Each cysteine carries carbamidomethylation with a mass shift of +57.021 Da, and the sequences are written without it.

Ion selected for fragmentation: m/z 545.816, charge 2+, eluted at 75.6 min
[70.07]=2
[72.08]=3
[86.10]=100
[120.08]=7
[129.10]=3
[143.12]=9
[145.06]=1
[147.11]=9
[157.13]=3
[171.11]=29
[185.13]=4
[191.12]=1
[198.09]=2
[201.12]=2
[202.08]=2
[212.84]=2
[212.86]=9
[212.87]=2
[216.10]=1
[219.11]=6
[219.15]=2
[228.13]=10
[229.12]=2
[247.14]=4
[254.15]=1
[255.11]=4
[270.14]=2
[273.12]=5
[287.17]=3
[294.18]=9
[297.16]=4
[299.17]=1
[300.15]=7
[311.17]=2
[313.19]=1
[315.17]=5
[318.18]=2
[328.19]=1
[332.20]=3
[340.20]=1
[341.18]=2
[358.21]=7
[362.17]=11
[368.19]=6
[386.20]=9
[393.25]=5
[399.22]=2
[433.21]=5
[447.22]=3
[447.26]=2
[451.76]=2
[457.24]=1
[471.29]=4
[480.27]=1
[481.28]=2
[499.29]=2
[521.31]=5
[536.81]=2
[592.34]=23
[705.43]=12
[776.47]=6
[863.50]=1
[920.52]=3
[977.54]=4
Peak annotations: 147.11 y1 +K | 294.18 y2 +F | 393.25 y3 +V | 521.31 y4 +Q | 592.34 y5 +A | 705.43 y6 +I | 776.47 y7 +A | 863.50 y8 +S | 920.52 y9 +G | 977.54 y10 +G | 171.11 b2 +LG | 228.13 b3 +G | 315.17 b4 +S | 386.20 b5 +A | 499.29 b6 +I | 129.10 y1-H2O | 451.76 y9-H2O^2 | 480.27 y10-H2O^2 | 297.16 b4-H2O | 368.19 b5-H2O | 481.28 b6-H2O | 143.12 a2 | 287.17 a4 | 358.21 a5 | 471.29 a6 | 536.81 prec-H2O^2 | 145.06 internal GS | 157.13 internal AI-CO | 185.13 internal AI | 198.09 internal GSA-H2O | 202.08 internal GGS | 216.10 internal GSA | 219.15 internal VF-CO | 247.14 internal VF | 273.12 internal GGSA | 299.17 internal AQV | 313.19 internal IAQ | 72.08 imm(V) | 86.10 imm(L/I) | 120.08 imm(F)
Candidate: LGGSAIAQVFK - high, 99%
PTMs: none
Molecular formula: C50H83N13O14
Calculated mass: 1089.6182 Da
Matched intensity: 80%
Bonds covered: 10 of 10
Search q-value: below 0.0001
From protein: Phosphoribosylformylglycinamidine synthase (CNAG_04192, J9VWG3)
Location: 884-894
Organism: Cryptococcus neoformans
Observed mass: 1089.617 Da
Order not shown by the fragments: none

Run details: Sampled organism(s): Cryptococcus neoformans VNI. Experimental condition: strain: clinical isolate 2807 (VNI); material: cytoplasmic protein extract of yeast cells; medium: minimal medium. Digestion: trypsin. Recorded on Q Exactive HF.